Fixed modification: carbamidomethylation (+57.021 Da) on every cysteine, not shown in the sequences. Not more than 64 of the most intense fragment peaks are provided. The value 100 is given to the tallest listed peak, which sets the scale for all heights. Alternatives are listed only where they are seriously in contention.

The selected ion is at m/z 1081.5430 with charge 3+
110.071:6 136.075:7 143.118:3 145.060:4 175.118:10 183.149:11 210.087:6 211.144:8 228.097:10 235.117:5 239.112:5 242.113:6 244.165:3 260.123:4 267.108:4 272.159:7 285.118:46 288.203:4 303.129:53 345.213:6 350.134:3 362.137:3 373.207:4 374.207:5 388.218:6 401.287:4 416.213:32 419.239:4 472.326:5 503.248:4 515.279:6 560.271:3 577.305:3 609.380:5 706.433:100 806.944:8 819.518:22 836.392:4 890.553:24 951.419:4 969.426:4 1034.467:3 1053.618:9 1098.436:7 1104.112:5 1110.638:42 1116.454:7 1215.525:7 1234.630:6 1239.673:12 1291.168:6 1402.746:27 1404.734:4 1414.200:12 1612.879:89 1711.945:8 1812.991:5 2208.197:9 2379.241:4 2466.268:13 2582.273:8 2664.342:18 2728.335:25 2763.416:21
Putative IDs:
1) [+43.0058]-TTGIVM[+15.9949]DSGDGVTHTVPIYEGYALPHAILR, probability 90%
PTMs: carbamylation on the N-terminus and oxidation on M6
Formula: C143H224N38O46S
Theoretical neutral mass: 3241.6078 Da
Mass error: -0.2 ppm
Bonds covered: 21 of 29
Precursor neutral mass: 3241.607 Da
Order not fixed by the main ion series: T2-G3, M6-D7, G9-H14, P17-I18
Fragment annotation: y(1) (175.118) | y(2) (288.203) | y(3) (401.287) | y(4) (472.326) | y(5) (609.380) | y(6) (706.433) | y(7) (819.518) | y(8) (890.553) | y(9) (1053.618) | y(10) (1110.638) | y(11) (1239.673) | y(12) (1402.746) | y(14) (1612.879) | y(14)^2 (806.944) | y(15) (1711.945) | y(16) (1812.991) | y(22) (2379.241) | y(23) (2466.268) | y(25) (2728.335) | y(26)^2 (1414.200) | b(1) (145.060) | b(3) (303.129) | b(4) (416.213) | b(5) (515.279) | y(25)-CH4SO (2664.342) | y(26)-CH4SO (2763.416) | b(2)-H2O (228.097) | b(3)-H2O (285.118) | a(4) (388.218) | int(PI-CO) (183.149) | int(PI) (211.144) | int(PH) (235.117) | int(TH) (239.112) | int(TGI) (272.159) | int(YEG) (350.134) | int(VM[+15.9949]D) (362.137) | int(PIY) (374.207) | int(ALPH) (419.239) | int(PIYE) (503.248) | int(PIYEG) (560.271) | imm(H) (110.071) | imm(Y) (136.075)

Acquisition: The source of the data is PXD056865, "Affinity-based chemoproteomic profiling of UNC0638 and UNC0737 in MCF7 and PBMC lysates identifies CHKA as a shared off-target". Biological source: Homo sapiens. Affinity-based chemoproteomics was used to find protein targets of the G9a/GLP inhibitor UNC0638 and its inactive control UNC0737. A biotinylated UNC0638 analogue on streptavidin beads enriched binders from MCF7 or PBMC lysates pre-incubated with DMSO, UNC0638 or UNC0737 as competitors. Sample details: strain: peripheral blood mononuclear cells; material: whole cell lysate; extract: affinity pull-down on immobilised UNC0965 (biotinylated UNC0638). The digesting enzyme was trypsin. Source instrument: Q Exactive. Peaks come from MaxQuant's processed lists, in which most multiply charged fragments are given as 1+.